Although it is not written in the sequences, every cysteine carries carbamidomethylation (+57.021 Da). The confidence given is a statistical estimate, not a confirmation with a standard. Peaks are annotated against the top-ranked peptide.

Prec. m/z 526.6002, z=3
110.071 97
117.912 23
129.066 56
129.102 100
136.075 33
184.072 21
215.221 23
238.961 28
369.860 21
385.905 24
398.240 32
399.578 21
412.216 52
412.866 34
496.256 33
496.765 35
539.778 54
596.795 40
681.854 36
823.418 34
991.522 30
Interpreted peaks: y4 (398.240) | y7 (823.418) | y7^2 (412.216) | y9 (991.522) | y9^2 (496.256) | y10^2 (539.778) | y11^2 (596.795) | y13^2 (681.854) | b2 (129.066) | y1-H2O (129.102) | immonium H (110.071)
Leading candidate: AGSGLNSPAHCKPGPK, probability 90%
Error: +0.5 ppm | Matched intensity: 68% | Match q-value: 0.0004

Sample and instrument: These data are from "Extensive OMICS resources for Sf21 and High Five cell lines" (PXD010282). Organisms in this study: Spodoptera frugiperda and Trichoplusia ni. Conditions of this sample: strain: Sf21; material: cells; extract: tryptic peptides, high pH reversed-phase prefractionated; method: MaxQuant Andromeda peak list, HCD FTMS. The peptides result from digestion with trypsin. Fragment peaks have been charge-reduced to 1+ wherever their charge could be determined.